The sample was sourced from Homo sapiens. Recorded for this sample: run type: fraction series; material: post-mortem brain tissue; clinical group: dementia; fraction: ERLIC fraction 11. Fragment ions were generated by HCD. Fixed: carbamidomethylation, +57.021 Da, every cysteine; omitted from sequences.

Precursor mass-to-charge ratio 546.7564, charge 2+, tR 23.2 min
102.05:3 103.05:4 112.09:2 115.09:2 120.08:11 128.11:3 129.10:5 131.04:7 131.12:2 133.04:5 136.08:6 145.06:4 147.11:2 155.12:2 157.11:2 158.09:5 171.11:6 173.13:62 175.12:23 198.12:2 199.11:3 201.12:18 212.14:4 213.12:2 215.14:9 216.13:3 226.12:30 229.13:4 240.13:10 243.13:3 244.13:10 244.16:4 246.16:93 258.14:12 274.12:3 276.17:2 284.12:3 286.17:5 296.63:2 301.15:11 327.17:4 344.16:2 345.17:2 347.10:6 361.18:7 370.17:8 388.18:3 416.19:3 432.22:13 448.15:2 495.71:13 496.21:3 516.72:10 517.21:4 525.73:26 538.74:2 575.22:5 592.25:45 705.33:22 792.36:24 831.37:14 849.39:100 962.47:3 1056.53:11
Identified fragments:
175.12	y1 +R
246.16	y2 +A
361.18	y3 +D
432.22	y4 +A
592.25	y5 +C
296.63	y5(2+)
705.33	y6 +L
792.36	y7 +S
849.39	y8 +G
962.47	y9 +I
131.04	b1 +(carb)-S
244.13	b2 +I
301.15	b3 +G
388.18	b4 +S
157.11	y1-18
158.09	y1-17
229.13	y2-17
344.16	y3-17
575.22	y5-17
831.37	y8-18
416.19	y8-18(2+)
226.12	b2-18
370.17	b4-18
103.05	a1
216.13	a2
145.06	int(GS)
171.11	int(IG)
173.13	int(SL-28)
201.12	int(SL)
240.13	int(IGS-18)
258.14	int(IGS)
274.12	int(LC)
347.10	int(CAD)
112.09	imm R-17
133.04	imm C(cam)
Ranking:
- (carb)-SIGSLCADAR 0.99
PTMs: carbamylation on the N-terminus | Molecular formula: C42H73N15O17S | Calculated monoisotopic mass: 1091.5030 Da | Error: -4.3 ppm | Intensity explained: 79% | Cleavages seen: 9 of 9 | Precursor neutral mass: 1091.498 Da | Residues the ladder does not order: none